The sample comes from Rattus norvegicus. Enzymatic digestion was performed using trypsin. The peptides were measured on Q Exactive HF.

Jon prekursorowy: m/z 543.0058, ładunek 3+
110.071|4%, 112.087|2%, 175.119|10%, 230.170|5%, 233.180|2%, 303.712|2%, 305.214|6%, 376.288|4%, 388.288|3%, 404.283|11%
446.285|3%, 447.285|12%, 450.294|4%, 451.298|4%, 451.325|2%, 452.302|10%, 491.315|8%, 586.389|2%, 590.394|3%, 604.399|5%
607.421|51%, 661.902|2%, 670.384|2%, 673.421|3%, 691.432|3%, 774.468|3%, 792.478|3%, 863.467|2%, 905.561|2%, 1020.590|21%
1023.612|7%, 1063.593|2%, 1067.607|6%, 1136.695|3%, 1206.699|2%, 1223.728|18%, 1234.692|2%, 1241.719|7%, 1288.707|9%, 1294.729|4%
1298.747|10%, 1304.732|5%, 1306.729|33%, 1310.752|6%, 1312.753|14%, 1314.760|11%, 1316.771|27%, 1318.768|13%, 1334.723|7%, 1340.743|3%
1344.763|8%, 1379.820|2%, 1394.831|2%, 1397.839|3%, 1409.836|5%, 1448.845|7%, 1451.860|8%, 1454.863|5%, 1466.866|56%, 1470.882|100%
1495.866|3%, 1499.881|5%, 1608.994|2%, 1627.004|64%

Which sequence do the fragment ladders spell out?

The precursor m/z of 543.0058 at charge 3+ translates to a neutral mass of 1625.996 Da.

y series, C-terminal end first, starting from the mass of water plus a proton (19.018):
y1 175.119: +156.101 = R
y2 607.421: +432.302 = K(+304.21)
y(n) 1023.612: +416.191 = an unassigned stretch
y(n) 1136.695: +113.083 = L/I
y(n) 1223.728: +87.033 = S
The last y ion falls 403.27 short of MH+, which corresponds to V with the terminal +304.21

We read the b series from the N-terminus, starting from a proton (1.007):
b1 404.283: +403.276 = V with the terminal +304.21
b2 491.315: +87.032 = S
b3 604.399: +113.084 = L/I
b4 691.432: +87.033 = S
b5 792.478: +101.046 = T
b6 905.561: +113.083 = L/I
b7 1020.590: +115.029 = possibly D
End of the b ladder to MH+ - H2O: 588.40 = possibly K(+304.21) + R

Combined: [+304.2071]-VSLSTL<115.029>K[+304.2071]R. These steps give only the mass of each gap. Mass does not tell L from I, so L stands for either.

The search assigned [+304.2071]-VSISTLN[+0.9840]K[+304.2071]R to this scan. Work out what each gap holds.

Gap 115.029 -> N[+0.9840] (115.027)
Its calculated mass is 1625.996 Da, and the precursor gives 1625.996.

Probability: 99%
Fragment assignments:
immonium R-NH3: 112.087
y1: 175.119
tag ion: 305.214
a1: 376.288
b1: 404.283
b2: 491.315
b3-H2O: 586.389
y2-NH3: 590.394
b3: 604.399
y2: 607.421
b4-H2O: 673.421
b4: 691.432
b5-H2O: 774.468
b5: 792.478
b6: 905.561
b7: 1020.590
y6: 1023.612
y7: 1136.695
y8-NH3: 1206.699
y8: 1223.728
precursor: 1627.004